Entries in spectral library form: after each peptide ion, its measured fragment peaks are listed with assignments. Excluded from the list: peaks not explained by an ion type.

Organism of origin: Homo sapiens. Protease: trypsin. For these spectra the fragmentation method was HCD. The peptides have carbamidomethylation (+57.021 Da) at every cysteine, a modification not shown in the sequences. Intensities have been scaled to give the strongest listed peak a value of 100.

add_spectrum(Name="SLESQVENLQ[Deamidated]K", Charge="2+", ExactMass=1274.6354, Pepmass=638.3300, peak_list=[(129.102, 24, "y1-H2O"), (130.087, 13, "y1-NH3"), (147.113, 24, "y1"), (173.129, 100, "a2"), (201.124, 50, "b2"), (258.146, 9, "y2-H2O"), (276.156, 8, "y2"), (330.168, 3, "b3"), (357.178, 9, "internal-QVE"), (389.239, 3, "y3"), (503.284, 12, "y4"), (632.326, 13, "y5"), (731.396, 15, "y6"), (946.481, 22, "y8"), (1058.503, 3, "y9-NH3"), (1075.533, 15, "y9")])
Certainty: 0.90

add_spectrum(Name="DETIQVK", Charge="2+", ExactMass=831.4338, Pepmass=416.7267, peak_list=[(129.103, 10, "y1-H2O"), (130.087, 10, "y1-NH3"), (147.113, 18, "y1"), (187.145, 11, "internal-TI-CO"), (197.129, 1, "internal-TI-H2O"), (200.140, 4, "internal-QV-CO"), (215.140, 7, "internal-TI"), (217.083, 89, "a2"), (228.135, 6, "internal-QV"), (228.171, 2, "y2-H2O"), (242.151, 9, "internal-IQ"), (245.078, 37, "b2"), (246.182, 28, "y2"), (328.115, 9, "b3-H2O"), (341.218, 3, "internal-IQV"), (343.199, 30, "internal-TIQ"), (346.125, 6, "b3"), (356.230, 20, "y3-H2O"), (357.214, 25, "y3-NH3"), (374.241, 24, "y3"), (407.720, 5, "precursor-H2O²⁺"), (441.200, 2, "b4-H2O"), (442.269, 5, "internal-TIQV"), (487.326, 34, "y4"), (588.374, 100, "y5"), (699.405, 6, "y6-H2O"), (717.418, 3, "y6")])
Certainty: 0.99

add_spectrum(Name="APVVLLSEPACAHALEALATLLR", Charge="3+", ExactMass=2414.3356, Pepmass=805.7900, peak_list=[(169.097, 53, "b2"), (169.133, 30, "internal-PV-CO"), (175.118, 16, "y1"), (197.128, 14, "internal-PV"), (268.165, 51, "b3"), (296.195, 31, "internal-PVV"), (339.238, 17, "a4"), (367.233, 52, "b4"), (409.279, 17, "internal-PVVL"), (452.322, 12, "a5"), (480.318, 36, "b5"), (573.373, 12, "y5"), (803.939, 93, "y15²⁺"), (859.457, 14, "y16-H2O²⁺"), (911.975, 100, "y17²⁺"), (968.517, 71, "y18²⁺"), (999.619, 31, "y9"), (1025.055, 55, "y19²⁺"), (1070.652, 43, "y10"), (1074.592, 35, "y20²⁺"), (1207.702, 16, "y11"), (1278.740, 15, "y12"), (1606.856, 14, "y15")])
Certainty: 0.99